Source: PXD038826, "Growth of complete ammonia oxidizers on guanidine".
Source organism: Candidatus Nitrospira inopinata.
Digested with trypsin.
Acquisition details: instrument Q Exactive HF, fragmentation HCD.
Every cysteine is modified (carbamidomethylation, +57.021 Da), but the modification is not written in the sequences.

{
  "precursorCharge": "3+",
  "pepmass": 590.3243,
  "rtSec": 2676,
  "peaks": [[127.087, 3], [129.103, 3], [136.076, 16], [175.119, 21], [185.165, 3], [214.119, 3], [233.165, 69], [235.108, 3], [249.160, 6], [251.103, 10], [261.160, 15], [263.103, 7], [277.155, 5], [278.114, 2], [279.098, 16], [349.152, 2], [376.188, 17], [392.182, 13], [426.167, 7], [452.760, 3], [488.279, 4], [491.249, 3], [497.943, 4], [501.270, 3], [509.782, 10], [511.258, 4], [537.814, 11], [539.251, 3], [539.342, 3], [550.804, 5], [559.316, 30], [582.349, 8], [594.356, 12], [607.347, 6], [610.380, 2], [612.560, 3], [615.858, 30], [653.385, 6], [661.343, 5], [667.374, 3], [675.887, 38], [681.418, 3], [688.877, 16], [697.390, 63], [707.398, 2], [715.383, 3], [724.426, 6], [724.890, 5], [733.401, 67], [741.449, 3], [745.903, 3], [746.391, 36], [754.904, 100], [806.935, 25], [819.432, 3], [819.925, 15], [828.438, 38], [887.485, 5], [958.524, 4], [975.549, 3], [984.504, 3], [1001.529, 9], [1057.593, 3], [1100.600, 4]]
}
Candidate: LFDYLVNYAAPK[Carbamyl]RR
Probability correct: 90%
Mods: carbamylation on K12; Precursor error: +5.1 ppm; Matched intensity: 83%; Bonds covered: 9 of 13; Observed mass: 1767.951 Da
Identified fragments: 175.12 -> y1+; 741.45 -> y6+; 452.76 -> y7++; 509.78 -> y8++; 559.32 -> y9++; 615.86 -> y10++; 697.39 -> y11++; 754.90 -> y12++; 828.44 -> y13++; 261.16 -> b2+; 376.19 -> b3+; 539.25 -> b4+; 582.35 -> y4-NH3+; 653.39 -> y5-NH3+; 724.43 -> y6-NH3+; 887.49 -> y7-NH3+; 1001.53 -> y8-NH3+; 501.27 -> y8-NH3++; 1100.60 -> y9-NH3+; 550.80 -> y9-NH3++; 607.35 -> y10-NH3++; 688.88 -> y11-NH3++; 745.90 -> y12-H2O++; 746.39 -> y12-NH3++; 819.43 -> y13-H2O++; 819.93 -> y13-NH3++; 733.40 -> b6-H2O+; 233.17 -> a2+; 511.26 -> a4+; 214.12 -> int. VN; 235.11 -> int. YA; 249.16 -> int. YL-CO; 251.10 -> int. DY-CO; 263.10 -> int. FD; 277.16 -> int. YL; 278.11 -> int. NY; 279.10 -> int. DY; 349.15 -> int. NYA; 392.18 -> int. DYL; 426.17 -> int. FDY; 491.25 -> int. DYLV; 136.08 -> Y immonium